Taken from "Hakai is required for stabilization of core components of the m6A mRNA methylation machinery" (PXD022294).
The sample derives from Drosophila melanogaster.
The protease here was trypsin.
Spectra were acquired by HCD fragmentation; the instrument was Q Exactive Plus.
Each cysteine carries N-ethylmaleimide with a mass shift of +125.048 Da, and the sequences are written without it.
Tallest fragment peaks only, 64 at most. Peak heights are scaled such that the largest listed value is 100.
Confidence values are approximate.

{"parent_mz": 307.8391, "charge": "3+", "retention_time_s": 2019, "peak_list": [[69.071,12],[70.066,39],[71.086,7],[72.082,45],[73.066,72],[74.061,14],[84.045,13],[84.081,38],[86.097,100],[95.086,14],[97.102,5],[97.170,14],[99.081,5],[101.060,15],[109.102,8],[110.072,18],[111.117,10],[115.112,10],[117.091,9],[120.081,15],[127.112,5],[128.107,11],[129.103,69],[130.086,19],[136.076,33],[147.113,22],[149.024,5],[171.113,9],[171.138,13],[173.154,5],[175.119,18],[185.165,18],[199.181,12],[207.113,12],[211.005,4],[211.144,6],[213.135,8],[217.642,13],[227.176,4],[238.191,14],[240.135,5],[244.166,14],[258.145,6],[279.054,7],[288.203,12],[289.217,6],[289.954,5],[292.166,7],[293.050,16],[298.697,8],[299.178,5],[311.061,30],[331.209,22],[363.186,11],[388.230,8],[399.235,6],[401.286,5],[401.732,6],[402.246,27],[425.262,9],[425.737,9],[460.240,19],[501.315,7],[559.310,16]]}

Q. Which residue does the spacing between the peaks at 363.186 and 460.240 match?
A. Delta = 97.054; match: proline (P) (residue mass 97.053).

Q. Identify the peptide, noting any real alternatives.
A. AYKVPSEK
Chance of being right: 0.99

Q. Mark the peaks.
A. 147.113 -> y1, 74.061 -> y1^2, 363.186 -> y3, 460.240 -> y4, 559.310 -> y5, 425.737 -> y7^2, 129.103 -> y1-H2O, 130.086 -> y1-NH3, 258.145 -> y2-H2O, 207.113 -> a2, 70.066 -> P immonium, 72.082 -> V immonium, 84.045 -> E-H2O immonium, 84.081 -> K-NH3 immonium, 136.076 -> Y immonium

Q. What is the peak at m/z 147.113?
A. Ion: y1. m/z: 147.113. Corresponds to the last residue (K), charge 1+.

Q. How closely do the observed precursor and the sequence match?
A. Referenced to the computed m/z of 307.8395, the error is -1.4 ppm.